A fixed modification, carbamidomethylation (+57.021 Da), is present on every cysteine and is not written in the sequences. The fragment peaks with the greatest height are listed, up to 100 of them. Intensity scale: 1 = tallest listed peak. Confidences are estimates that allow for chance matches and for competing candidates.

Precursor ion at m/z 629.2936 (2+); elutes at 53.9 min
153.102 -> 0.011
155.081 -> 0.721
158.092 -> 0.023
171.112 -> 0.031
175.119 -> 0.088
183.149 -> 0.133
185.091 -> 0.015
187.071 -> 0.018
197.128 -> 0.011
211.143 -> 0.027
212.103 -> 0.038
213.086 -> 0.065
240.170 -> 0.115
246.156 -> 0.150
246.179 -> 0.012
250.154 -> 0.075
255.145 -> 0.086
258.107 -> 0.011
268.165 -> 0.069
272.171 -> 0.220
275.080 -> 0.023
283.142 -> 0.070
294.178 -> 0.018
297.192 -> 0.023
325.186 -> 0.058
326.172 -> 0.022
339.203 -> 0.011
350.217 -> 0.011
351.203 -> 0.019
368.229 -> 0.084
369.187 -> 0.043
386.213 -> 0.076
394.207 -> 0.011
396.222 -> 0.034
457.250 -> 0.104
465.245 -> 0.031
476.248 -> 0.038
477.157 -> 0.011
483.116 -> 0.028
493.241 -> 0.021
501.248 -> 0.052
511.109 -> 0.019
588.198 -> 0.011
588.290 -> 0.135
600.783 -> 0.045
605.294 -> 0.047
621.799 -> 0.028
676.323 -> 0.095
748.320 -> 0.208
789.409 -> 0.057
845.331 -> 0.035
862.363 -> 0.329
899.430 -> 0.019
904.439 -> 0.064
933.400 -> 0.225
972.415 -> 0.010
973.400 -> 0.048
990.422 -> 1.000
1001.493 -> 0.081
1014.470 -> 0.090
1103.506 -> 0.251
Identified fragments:
y1 +R	175.119
y2 +P	272.171
y3 +N	386.213
y4 +A	457.250
y5 +M	588.290
y6 +C	748.320
y7 +N	862.363
y8 +A	933.400
y9 +G	990.422
y10 +I	1103.506
y11²⁺ +P	600.783
b2 +GP	155.081
b3 +I	268.165
b4 +G	325.186
b5 +A	396.222
y1-NH3	158.092
y2-NH3	255.145
y3-NH3	369.187
y7-NH3	845.331
y9-NH3	973.400
b3-H2O	250.154
b6-NH3	493.241
a3	240.170
a4	297.192
a5	368.229
IG internal	171.112
PI-CO internal	183.149
PI internal	211.143
NP internal	212.103
NC internal	275.080
ANP internal	283.142
PIGA internal	339.203
ANCM internal	477.157
Likeliest peptide: GPIGANCMANPR
Conf.: 0.99
PTMs: only the fixed ones
Molecular formula: C50H84N18O16S2
Explained intensity: 81%
Residues the ladder does not order: none

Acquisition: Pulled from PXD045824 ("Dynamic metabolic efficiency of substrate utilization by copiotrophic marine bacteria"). Organisms in this study: Alteromonas macleodii and Ruegeria pomeroyi DSS-3. The sample: strain: DSS-3; material: cells; medium: acetate. The peptides result from digestion with trypsin. MS used: Orbitrap Fusion.